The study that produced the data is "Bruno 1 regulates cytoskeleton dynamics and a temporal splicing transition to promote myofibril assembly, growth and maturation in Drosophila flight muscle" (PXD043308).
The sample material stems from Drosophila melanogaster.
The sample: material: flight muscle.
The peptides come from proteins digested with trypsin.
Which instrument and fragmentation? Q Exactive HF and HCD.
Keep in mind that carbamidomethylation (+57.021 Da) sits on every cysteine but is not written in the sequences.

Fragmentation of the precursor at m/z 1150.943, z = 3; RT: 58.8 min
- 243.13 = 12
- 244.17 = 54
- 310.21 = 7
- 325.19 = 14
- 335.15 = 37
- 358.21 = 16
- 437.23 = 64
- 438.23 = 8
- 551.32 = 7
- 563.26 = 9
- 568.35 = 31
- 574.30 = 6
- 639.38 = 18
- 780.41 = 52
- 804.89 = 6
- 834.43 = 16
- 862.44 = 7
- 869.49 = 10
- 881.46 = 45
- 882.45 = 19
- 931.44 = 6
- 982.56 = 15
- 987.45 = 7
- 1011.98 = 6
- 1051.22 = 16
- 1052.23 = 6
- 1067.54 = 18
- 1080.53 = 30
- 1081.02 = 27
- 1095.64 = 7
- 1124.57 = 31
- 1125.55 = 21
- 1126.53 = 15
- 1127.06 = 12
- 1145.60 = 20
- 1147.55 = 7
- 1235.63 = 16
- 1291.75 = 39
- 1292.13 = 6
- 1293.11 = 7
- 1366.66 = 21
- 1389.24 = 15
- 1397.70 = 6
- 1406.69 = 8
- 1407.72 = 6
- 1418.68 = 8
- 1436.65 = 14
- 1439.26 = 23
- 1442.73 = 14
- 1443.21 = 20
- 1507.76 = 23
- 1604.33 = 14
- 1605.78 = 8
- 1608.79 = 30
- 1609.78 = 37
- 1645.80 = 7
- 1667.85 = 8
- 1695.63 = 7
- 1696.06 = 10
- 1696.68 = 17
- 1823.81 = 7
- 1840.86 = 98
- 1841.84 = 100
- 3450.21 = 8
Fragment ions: b3 437.23, y2 244.17, y12 1291.75, y5 568.35, b17 2+ 1080.53, y25 2+ 1439.26, y26 2+ 1507.76, y6 639.38, b13 2+ 834.43, y3 358.21, y27 3+ 1051.22, y9 982.56, int PLN 325.19, b27 2+ 1604.33, y8 869.49, b23 2+ 1406.69, b13 1667.85, int PVL 310.21, y10 1095.64, y5-NH3 551.32, b16 2+ 1011.98, b23-H2O 2+ 1397.70, b4 574.30
Suggested sequence: IWHHTFYNELRVAPEEHPVLLTEAPLNPK
How sure: 0.90
Mods: none; Formula: C161H240N42O43; Monoisotopic mass: 3449.7884 Da; Cleavages seen: 13 of 28; Observed mass: 3449.807 Da